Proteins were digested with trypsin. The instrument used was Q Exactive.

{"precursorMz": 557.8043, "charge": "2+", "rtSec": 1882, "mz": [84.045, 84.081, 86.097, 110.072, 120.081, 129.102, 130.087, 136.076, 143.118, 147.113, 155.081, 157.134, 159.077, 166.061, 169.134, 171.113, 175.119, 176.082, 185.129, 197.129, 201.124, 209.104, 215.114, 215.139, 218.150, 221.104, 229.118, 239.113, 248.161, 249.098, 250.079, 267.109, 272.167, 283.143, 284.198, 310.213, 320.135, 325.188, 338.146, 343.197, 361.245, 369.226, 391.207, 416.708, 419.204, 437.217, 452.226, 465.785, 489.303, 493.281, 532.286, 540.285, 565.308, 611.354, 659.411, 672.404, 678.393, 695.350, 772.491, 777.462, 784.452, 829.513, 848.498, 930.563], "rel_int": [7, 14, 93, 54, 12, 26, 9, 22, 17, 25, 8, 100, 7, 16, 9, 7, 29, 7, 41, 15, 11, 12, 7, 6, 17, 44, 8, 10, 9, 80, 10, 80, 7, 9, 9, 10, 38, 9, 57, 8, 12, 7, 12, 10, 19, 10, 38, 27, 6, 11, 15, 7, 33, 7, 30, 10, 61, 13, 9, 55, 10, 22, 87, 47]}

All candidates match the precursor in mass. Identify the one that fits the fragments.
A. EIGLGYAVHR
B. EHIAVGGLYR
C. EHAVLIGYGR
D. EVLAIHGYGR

Choice C, EHAVLIGYGR.

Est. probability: 99%
Fragment annotation: y1 175.119; y4 452.226; y5 565.308; y6 678.393; y7 777.462; y8 848.498; y9²⁺ 493.281; b2 267.109; b3 338.146; b4 437.217; y2-NH3 215.114; b2-H2O 249.098; b3-H2O 320.135; b4-H2O 419.204; b5-H2O 532.286; a2 239.113; int AV-CO 143.118; int AV 171.113; int HA 209.104; int AVL 284.198; immonium E-H2O 84.045; immonium L/I 86.097; immonium H 110.072; immonium Y 136.076